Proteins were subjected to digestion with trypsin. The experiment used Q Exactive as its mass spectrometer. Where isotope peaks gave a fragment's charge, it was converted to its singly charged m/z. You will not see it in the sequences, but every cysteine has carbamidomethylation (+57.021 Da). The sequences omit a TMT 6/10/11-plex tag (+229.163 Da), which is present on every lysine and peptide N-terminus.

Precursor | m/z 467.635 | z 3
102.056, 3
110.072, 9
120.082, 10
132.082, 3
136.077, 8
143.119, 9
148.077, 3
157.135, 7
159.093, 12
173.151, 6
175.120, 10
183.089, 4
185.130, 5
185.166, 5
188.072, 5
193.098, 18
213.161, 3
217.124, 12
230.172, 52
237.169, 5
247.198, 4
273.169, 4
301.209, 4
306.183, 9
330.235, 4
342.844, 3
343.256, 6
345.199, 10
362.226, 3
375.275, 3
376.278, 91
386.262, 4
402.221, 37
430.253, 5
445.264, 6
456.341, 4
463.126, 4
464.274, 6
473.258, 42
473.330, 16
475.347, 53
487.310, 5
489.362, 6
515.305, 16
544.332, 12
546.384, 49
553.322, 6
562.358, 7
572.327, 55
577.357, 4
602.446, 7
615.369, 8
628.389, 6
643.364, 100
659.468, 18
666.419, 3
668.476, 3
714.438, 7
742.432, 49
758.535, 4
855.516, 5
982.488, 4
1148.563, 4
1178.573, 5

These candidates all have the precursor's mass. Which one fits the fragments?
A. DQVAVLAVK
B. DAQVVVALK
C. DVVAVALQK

The answer is A, DQVAVLAVK. In terms of matched b and y ions, the counts are 12 for A, 8 for B and 2 for C.

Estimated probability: 0.99
Annotated peaks: 157.14 is LA-CO internal, 185.13 is LA internal, 185.17 is VL-CO internal, 213.16 is VL internal, 230.17 is cleaved tag, 330.24 is y4++, 345.20 is b1, 376.28 is y1, 445.26 is a2, 473.26 is b2, 475.35 is y2, 544.33 is a3, 546.38 is y3, 572.33 is b3, 615.37 is a4, 643.36 is b4, 659.47 is y4, 714.44 is a5, 742.43 is b5, 758.54 is y5, 855.52 is b6